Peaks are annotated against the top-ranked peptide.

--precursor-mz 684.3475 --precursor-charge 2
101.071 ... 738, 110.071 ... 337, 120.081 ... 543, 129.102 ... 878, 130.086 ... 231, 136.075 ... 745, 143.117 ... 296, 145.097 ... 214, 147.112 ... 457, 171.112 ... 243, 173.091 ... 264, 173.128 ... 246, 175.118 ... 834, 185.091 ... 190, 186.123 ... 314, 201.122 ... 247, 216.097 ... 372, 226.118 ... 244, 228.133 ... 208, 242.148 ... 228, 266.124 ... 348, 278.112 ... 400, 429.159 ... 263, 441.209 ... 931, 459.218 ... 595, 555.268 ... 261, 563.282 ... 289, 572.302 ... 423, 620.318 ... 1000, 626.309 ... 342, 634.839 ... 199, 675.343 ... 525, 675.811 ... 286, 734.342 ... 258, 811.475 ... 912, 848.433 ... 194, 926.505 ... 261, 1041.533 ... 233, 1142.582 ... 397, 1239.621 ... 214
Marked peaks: {"y1": 175.118, "y7": 811.475, "y8": 926.505, "y9": 1041.533, "y10": 1142.582, "y11": 1239.621, "y11 2+": 620.318, "b2": 226.118, "y10-NH3 2+": 563.282, "a1": 101.071, "prec-H2O 2+": 675.343, "int(PTDD)": 429.159}
First choice: [Carbamidomethyl]-APTDDPNIQALR (confidence 75%)
Measured neutral mass: 1366.680 Da

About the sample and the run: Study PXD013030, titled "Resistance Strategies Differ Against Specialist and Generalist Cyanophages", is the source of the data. Experimental condition: organism: Synechococcus; treatment: cyanophage infection. The protein sample was treated with trypsin for digestion. Spectra from Q Exactive, fragmentation method HCD.